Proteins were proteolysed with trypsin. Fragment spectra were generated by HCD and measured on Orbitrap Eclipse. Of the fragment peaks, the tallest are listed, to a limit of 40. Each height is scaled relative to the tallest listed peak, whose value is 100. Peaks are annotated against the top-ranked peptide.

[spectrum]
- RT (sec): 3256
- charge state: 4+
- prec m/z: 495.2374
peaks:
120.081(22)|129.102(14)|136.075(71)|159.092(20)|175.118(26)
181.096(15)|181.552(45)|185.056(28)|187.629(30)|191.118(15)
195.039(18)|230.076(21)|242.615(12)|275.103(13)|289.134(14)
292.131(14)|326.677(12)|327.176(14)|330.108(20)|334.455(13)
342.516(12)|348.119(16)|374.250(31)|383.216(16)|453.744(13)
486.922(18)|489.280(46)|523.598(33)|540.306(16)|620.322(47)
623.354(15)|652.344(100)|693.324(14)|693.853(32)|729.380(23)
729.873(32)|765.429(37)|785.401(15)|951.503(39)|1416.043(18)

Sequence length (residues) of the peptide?
15 residues in total.

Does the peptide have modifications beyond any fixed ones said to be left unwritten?
Yes, namely carbamidomethylation on C7.

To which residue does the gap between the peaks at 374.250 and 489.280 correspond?
Measured gap 115.030 versus residue mass 115.027: a match to aspartate (D).

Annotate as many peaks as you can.
175.12 y1 +R | 374.25 y3 +AK | 187.63 y3(2+) | 489.28 y4 +D | 652.34 y5 +Y | 326.68 y5(2+) | 765.43 y6 +L | 383.22 y6(2+) | 951.50 y7 +W | 540.31 y8(2+) +K | 620.32 y9(2+) +C[Carbamidomethyl] | 693.85 y10(2+) +F | 729.38 y11(2+) +A | 230.08 b2 +DN | 289.13 int. C[Carbamidomethyl]K | 292.13 int. YQ | 120.08 imm(F) | 136.08 imm(Y) | 159.09 imm(W)

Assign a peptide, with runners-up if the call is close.
* DNYQAFC[Carbamidomethyl]KWLYDAKR, probability 99%

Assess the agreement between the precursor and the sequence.
From the calculated m/z, 495.2374, an error of +0.1 ppm follows.

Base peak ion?
Ion y5 is the peak at m/z 652.344: the last 5 residues (YDAKR), charge 1+.

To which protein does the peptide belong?
Desmoplakin (DSP, P15924), residues 893 to 907.